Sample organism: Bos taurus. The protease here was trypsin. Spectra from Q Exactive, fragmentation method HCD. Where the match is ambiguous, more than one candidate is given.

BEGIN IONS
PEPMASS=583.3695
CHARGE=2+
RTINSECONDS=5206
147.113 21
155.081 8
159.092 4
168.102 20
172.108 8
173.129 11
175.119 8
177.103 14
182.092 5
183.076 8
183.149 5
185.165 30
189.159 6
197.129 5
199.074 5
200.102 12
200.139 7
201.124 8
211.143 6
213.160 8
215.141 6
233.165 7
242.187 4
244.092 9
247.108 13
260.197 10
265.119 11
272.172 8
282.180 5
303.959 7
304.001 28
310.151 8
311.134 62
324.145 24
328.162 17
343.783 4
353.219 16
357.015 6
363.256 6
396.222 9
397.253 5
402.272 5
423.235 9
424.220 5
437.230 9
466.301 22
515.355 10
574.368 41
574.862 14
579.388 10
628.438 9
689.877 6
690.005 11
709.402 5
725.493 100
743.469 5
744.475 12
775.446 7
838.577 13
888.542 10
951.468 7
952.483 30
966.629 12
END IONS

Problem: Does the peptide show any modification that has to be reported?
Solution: No modifications to list.

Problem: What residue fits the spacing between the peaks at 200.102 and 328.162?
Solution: Subtraction gives 128.060, which matches the residue mass of glutamine (Q) (128.059).

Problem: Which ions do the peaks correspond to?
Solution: 147.113 is y1+ +K; 260.197 is y2+ +I; 515.355 is y5+ +AAI; 628.438 is y6+ +L; 725.493 is y7+ +P; 838.577 is y8+ +I; 966.629 is y9+ +Q; 200.102 is b2+ +QA; 328.162 is b3+ +Q; 242.187 is y2-H2O+; 182.092 is b2-H2O+; 183.076 is b2-NH3+; 310.151 is b3-H2O+; 311.134 is b3-NH3+; 423.235 is b4-H2O+; 424.220 is b4-NH3+; 775.446 is b8-H2O+; 172.108 is a2+; 574.368 is parent-H2O++; 574.862 is parent-NH3++; 183.149 is internal-IP-CO; 211.143 is internal-IP; 282.180 is internal-PLA; 353.219 is internal-PLAA; 466.301 is internal-PLAAI; 579.388 is internal-PLAAII

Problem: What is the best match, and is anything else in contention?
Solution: QAQIPLAAIIK
Estimated confidence: very high, 99%

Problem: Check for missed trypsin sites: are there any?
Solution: Missed cleavages: none.

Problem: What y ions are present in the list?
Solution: y1, y2, y5, y6, y7, y8 and y9.

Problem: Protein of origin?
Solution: SEC24 homolog D, COPII coat complex component (SEC24D, A0AAA9TZY5), residues 328 to 338.

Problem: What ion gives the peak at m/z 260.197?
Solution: mz=260.197; ion=y2+; description=the last 2 residues (IK), charge 1+